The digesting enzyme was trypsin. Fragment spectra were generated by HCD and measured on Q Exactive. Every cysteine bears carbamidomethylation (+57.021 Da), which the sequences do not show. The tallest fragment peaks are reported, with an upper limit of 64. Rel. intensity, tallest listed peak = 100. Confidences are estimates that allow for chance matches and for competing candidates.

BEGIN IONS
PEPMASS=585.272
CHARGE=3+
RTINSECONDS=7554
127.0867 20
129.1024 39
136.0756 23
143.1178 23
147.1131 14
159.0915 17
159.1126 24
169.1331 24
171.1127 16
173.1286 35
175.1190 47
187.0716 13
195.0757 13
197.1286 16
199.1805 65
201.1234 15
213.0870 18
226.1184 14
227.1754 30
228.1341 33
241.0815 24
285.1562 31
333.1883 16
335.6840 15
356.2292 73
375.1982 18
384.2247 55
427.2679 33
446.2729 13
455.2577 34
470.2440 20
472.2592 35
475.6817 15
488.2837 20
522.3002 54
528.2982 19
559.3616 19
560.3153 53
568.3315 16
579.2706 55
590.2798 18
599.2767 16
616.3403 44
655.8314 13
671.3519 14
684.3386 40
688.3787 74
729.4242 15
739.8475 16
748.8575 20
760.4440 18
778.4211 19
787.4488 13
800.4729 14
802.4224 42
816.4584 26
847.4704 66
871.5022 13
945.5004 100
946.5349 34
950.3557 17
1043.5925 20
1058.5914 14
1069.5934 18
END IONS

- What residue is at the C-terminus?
  Arginine (R).

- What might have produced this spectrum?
  QEEGLEEHWQIAER (confidence 90%)

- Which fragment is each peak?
  * 159.09 = Imm-W
* 175.12 = y1
* 241.08 = b2-NH3
* 375.20 = y3
* 470.24 = y7²⁺
* 488.28 = y4
* 579.27 = parent-H2O³⁺
* 590.28 = y9-H2O²⁺
* 616.34 = y5
* 655.83 = y10²⁺
* 684.34 = y11²⁺
* 739.85 = y12-H2O²⁺
* 748.86 = y12²⁺
* 802.42 = y6

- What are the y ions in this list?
  y1, y3, y4, y5, y6, y7, y10, y11 and y12.

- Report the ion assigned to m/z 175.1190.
  Peak at m/z 175.1190, assigned y1: the last residue (R), charge 1+.